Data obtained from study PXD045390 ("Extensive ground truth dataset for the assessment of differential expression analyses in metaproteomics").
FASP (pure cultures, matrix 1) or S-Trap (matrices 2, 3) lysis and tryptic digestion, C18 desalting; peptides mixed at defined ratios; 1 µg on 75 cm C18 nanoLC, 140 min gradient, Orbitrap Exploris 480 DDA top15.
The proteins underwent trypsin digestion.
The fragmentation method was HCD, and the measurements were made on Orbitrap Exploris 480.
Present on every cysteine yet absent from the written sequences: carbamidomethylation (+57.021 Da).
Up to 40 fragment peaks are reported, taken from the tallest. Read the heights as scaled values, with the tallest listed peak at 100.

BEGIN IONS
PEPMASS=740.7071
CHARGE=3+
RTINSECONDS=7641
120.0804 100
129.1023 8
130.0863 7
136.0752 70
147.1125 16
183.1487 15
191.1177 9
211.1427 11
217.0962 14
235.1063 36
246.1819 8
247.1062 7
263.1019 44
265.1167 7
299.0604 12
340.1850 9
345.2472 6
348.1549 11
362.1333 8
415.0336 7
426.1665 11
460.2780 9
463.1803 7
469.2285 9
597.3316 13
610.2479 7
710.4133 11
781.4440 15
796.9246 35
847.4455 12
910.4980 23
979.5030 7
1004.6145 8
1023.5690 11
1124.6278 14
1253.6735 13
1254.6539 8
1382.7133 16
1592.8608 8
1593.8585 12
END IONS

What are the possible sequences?
FDYTTPIEETLEALHDVVK, confident, 99%

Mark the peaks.
F immonium at 120.0804, y1-18 at 129.1023, y1-17 at 130.0863, Y immonium at 136.0752, y1 at 147.1125, internal PI-28 at 183.1487, internal PI at 211.1427, a2 at 235.1063, y2 at 246.1819, internal YT-18 at 247.1062, b2 at 263.1019, internal YT at 265.1167, internal PIE at 340.1850, y3 at 345.2472, b3 at 426.1665, y4 at 460.2780, internal PIEE at 469.2285, y5 at 597.3316, b5-18 at 610.2479, y6 at 710.4133, y7 at 781.4440, y14^2+ at 796.9246, y15^2+ at 847.4455, y8 at 910.4980, y17^2+ at 979.5030, y9 at 1023.5690, y10 at 1124.6278, y11 at 1253.6735, y12 at 1382.7133, y14 at 1592.8608, y14 13C at 1593.8585

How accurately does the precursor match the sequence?
From the calculated m/z, 740.7072, an error of -0.1 ppm follows.